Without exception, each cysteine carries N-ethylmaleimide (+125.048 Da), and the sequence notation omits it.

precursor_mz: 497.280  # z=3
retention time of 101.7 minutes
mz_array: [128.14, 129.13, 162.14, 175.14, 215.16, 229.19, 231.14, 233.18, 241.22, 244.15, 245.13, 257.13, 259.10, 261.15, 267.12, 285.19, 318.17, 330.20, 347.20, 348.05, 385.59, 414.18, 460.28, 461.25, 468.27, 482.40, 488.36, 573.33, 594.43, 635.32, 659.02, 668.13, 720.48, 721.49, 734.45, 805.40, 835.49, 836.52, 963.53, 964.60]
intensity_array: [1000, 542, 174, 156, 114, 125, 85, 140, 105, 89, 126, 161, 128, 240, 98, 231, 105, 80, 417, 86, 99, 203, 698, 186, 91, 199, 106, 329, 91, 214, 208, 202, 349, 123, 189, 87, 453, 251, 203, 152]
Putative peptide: (ac)-IEEIKDFLLTAR (confidence 0.85)
Modified residues: acetylation on the N-terminus | Elemental formula: C68H112N16O21 | Intensity explained: 66% | Bonds covered: 10 of 11 | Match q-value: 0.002 | Measured neutral mass: 1488.818 Da | Stretches of unproven order: T10-A11
Matched peaks: 128.14 = a1+ | 175.14 = y1+ | 257.13 = a2+ | 267.12 = b2-H2O+ | 285.19 = b2+ | 330.20 = y3-NH3+ | 347.20 = y3+ | 385.59 = b6++ | 414.18 = b3+ | 460.28 = y4+ | 461.25 = y4+ iso1 | 482.40 = y8++ | 573.33 = y5+ | 594.43 = y10-H2O++ | 668.13 = y11++ | 720.48 = y6+ | 721.49 = y6+ iso1 | 835.49 = y7+ | 836.52 = y7+ iso1 | 963.53 = y8+ | 964.60 = y8+ iso1

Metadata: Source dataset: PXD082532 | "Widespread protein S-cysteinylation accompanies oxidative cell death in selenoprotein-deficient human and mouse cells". Organisms in this study: Homo sapiens and Mus musculus. The study asks whether disrupting selenocysteine metabolism upstream of GPX4 drives oxidative cell death, measuring protein S-cysteinylation. PSTK-knockout human HT-1080 cells and Txnrd1-knockout mouse Pfa1 cells were treated with or without buthionine sulfoximine to deplete glutathione, in the presence of liproxstatin-1, and cysteinylated, NEM-capped and unmodified cysteines were quantified in the same run. Conditions of this sample: extract: in-gel tryptic digest. The protein sample was treated with trypsin for digestion. Note that the data were acquired on Orbitrap Fusion Lumos with HCD fragmentation. Fragment tolerance: 0.5 m/z.